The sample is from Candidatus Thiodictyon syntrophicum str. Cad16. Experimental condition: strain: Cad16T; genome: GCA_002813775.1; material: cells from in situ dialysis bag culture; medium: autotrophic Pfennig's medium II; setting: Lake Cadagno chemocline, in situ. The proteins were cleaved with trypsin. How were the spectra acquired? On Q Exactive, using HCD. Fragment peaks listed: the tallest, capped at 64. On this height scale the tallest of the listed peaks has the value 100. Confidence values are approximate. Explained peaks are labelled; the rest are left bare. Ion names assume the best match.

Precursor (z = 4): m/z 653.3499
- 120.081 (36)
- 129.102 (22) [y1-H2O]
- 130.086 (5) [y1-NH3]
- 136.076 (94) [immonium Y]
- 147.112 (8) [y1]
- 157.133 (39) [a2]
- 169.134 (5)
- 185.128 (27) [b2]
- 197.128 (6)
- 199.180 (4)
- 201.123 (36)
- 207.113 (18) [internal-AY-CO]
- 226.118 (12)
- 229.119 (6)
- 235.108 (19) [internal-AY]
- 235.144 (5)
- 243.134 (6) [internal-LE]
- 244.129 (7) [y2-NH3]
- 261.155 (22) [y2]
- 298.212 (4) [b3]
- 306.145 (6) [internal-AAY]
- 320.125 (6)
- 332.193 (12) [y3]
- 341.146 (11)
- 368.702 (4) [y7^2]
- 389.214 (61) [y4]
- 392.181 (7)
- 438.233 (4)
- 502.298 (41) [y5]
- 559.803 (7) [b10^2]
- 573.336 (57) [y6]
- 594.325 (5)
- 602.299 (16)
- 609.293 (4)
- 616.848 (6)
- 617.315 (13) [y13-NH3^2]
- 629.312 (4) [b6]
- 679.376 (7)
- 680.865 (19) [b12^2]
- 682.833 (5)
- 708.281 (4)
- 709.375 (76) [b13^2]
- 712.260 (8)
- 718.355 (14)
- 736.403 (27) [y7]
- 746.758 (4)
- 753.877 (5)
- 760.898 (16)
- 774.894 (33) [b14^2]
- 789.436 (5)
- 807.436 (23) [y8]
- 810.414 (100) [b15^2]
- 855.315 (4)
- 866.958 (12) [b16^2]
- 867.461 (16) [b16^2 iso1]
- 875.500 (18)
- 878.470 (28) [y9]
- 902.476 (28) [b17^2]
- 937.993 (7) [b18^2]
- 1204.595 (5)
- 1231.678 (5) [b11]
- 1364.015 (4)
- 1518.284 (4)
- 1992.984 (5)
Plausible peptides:
  AILESDPHRVLEGMAIAAYAIGANK	99%
Chemical formula: C115H188N32O35S
Bond coverage: 18 of 24
Protein match: NADH-quinone oxidoreductase subunit F (THSYN_09500, A0A2K8U6I0)
Organism: Candidatus Thiodictyon
Observed mass: 2609.370 Da
Residues whose order the peaks leave open: A1-I2, E4-D6, P7-V10